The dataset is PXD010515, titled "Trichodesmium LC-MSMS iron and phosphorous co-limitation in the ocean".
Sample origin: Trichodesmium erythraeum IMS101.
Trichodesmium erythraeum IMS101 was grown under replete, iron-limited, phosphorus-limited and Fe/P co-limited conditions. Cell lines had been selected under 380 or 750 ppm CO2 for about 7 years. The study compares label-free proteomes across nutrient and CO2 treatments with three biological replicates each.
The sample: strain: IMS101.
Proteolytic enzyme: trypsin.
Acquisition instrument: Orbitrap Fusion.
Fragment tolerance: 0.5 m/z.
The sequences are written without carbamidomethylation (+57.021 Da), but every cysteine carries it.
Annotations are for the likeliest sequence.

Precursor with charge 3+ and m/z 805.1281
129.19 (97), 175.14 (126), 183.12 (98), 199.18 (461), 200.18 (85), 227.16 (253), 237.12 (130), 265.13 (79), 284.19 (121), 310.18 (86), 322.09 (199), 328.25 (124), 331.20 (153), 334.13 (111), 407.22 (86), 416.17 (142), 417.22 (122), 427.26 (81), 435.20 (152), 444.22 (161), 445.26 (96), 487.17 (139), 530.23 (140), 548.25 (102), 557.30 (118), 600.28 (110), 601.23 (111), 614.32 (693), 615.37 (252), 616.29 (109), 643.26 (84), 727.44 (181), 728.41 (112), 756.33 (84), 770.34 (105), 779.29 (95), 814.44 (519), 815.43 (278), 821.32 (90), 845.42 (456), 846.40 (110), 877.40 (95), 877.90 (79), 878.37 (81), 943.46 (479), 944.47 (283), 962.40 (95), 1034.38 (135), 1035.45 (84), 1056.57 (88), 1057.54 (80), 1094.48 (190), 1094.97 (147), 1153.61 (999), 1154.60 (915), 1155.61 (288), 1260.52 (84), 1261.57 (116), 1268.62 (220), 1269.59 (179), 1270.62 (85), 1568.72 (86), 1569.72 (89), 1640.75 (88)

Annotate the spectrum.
{"175.14": "y1", "199.18": "a2", "227.16": "b2", "310.18": "b3-H2O", "328.25": "b3", "331.20": "y3", "427.26": "y4-NH3", "444.22": "y4", "530.23": "b5-H2O", "548.25": "b5", "557.30": "y5", "614.32": "y6", "615.37": "y6 M+1", "643.26": "b6-H2O", "727.44": "y7", "728.41": "y7 M+1", "756.33": "y14(2+) or b7-H2O", "814.44": "y8", "815.43": "y8 M+1", "845.42": "b8", "846.40": "b8 M+1", "877.40": "y17(2+)", "943.46": "y9", "944.47": "y9 M+1", "962.40": "y19(2+)", "1056.57": "y10", "1094.48": "y21(2+)", "1153.61": "y11", "1154.60": "y11 M+1", "1260.52": "b12", "1268.62": "y12", "1269.59": "y12 M+1", "1568.72": "y15", "1569.72": "y15 M+1"}

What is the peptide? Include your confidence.
LITYGLLAGDKDPIESIGLIGVR
Probability correct: 0.99

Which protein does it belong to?
Phycobilisome protein (Tery_4799, Q10VH4), residues 62 to 84.